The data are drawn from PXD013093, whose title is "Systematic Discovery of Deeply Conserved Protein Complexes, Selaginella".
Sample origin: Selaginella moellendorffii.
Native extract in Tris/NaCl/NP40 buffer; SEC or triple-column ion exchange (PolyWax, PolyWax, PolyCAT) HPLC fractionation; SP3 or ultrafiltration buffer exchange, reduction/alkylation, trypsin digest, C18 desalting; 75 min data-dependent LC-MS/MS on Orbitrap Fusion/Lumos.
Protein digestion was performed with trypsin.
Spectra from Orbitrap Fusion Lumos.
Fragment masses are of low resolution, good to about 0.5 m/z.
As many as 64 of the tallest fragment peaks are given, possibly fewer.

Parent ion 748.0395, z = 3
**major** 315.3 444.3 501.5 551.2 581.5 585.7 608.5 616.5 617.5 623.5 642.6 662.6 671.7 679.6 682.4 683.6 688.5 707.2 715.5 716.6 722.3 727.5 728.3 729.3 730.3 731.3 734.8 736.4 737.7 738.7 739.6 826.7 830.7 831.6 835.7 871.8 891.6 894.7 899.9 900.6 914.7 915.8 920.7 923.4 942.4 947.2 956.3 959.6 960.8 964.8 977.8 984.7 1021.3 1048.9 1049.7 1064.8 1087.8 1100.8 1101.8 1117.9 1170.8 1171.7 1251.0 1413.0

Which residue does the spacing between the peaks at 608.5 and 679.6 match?
Between the peaks lies a gap of 71.1, matching alanine (A), for which the residue mass is 71.0.

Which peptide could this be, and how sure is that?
{"LGINPIAM(ox)SAGELESGNAGEPAK": "secure"}

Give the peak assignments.
y3+ at 315.3; y4+ at 444.3; y5+ at 501.5; b6+ at 608.5; b13++ at 642.6; b7-NH3+ at 662.6; b7+ at 679.6; b14++ at 707.2; b8+ at 826.7; y9+ at 830.7; y9+ M+1 at 831.6; b18++ at 871.8; y19++ at 923.4; y10+ at 959.6; y10+ M+1 at 960.8; b20++ at 964.8; b10+ at 984.7; b22++ at 1048.9; b12+ at 1170.8; b12+ M+1 at 1171.7; b14+ at 1413.0

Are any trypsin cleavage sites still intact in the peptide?
No missed sites.

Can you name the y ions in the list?
y3, y4, y5, y9, y10 and y19.

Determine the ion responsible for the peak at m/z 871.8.
Ion: b18++. m/z: 871.8. Corresponds to the first 18 residues (LGINPIAMSAGELESGNA), charge 2+.